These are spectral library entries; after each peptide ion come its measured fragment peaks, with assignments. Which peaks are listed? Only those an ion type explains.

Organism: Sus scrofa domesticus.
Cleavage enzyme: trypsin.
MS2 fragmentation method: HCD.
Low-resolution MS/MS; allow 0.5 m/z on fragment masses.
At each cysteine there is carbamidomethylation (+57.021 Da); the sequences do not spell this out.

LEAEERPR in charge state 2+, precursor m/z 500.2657
[175.13,22] [y1]
[215.09,73] [a2]
[243.18,41] [b2]
[255.15,10] [y2-NH3]
[272.20,31] [y2]
[279.33,55] [y4 2+]
[314.21,9] [b3]
[343.98,8] [y5 2+]
[379.44,100] [y6 2+]
[413.26,7] [b7 2+]
[428.37,15] [y3]
[443.20,11] [b4]
[491.15,10] [parent-H2O 2+]
[540.28,12] [y4-NH3]
[557.36,9] [y4]
[669.39,12] [y5-NH3]
[686.33,8] [y5]
[728.41,14] [b6]
[740.42,38] [y6-NH3]
[741.40,23] [y6-NH3 iso1]
[757.35,24] [y6]
[886.48,12] [y7]
[887.47,7] [y7 iso1]
ID confidence: very high

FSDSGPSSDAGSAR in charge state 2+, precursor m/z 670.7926
[175.13,35] [y1]
[207.16,35] [a2]
[235.19,45] [b2]
[332.27,24] [b3-H2O or y7 2+]
[349.92,21] [b3]
[424.20,30] [y9 2+]
[461.15,52] [y5]
[494.06,28] [b5]
[661.72,47] [parent-H2O 2+]
[847.35,100] [y9]
[848.39,33] [y9 iso1]
[904.35,100] [y10]
[905.48,31] [y10 iso1]
[991.50,52] [y11]
[1106.45,47] [y12]
[1193.54,25] [y13]
ID confidence: very high

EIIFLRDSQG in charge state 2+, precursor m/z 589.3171
[186.08,7] [y2-H2O]
[215.13,100] [a2]
[225.14,14] [b2-H2O]
[243.07,47] [b2]
[338.16,18] [b3-H2O]
[356.20,10] [b3]
[544.23,7] [y5-H2O]
[545.25,15] [y5-NH3]
[546.07,7] [y5-NH3 iso1]
[562.22,26] [y5]
[563.30,8] [y5 iso1]
[658.28,18] [y6-NH3]
[675.31,45] [y6]
[676.34,9] [y6 iso1]
[804.39,6] [y7-H2O]
[805.32,16] [y7-NH3]
[822.40,97] [y7]
[823.33,25] [y7 iso1]
[918.51,8] [y8-NH3]
[935.46,70] [y8]
[936.49,31] [y8 iso1]
[956.44,7] [b8-H2O]
ID confidence: very high

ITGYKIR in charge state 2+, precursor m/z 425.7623
[136.10,17] [imm Y]
[175.11,22] [y1]
[187.16,41] [a2]
[197.14,8] [b2-H2O]
[254.18,10] [b3-H2O]
[270.25,7] [y2-H2O]
[272.15,8] [b3]
[288.17,12] [y2]
[290.35,11] [y4 2+]
[318.87,27] [y5 2+]
[369.38,99] [y6 2+]
[416.36,30] [y3]
[417.42,11] [y3 iso1]
[579.34,17] [y4]
[580.35,6] [y4 iso1]
[619.34,7] [y5-NH3]
[636.40,100] [y5]
[637.35,44] [y5 iso1]
[720.37,7] [y6-NH3]
[737.40,92] [y6]
[738.41,47] [y6 iso1]
ID confidence: very high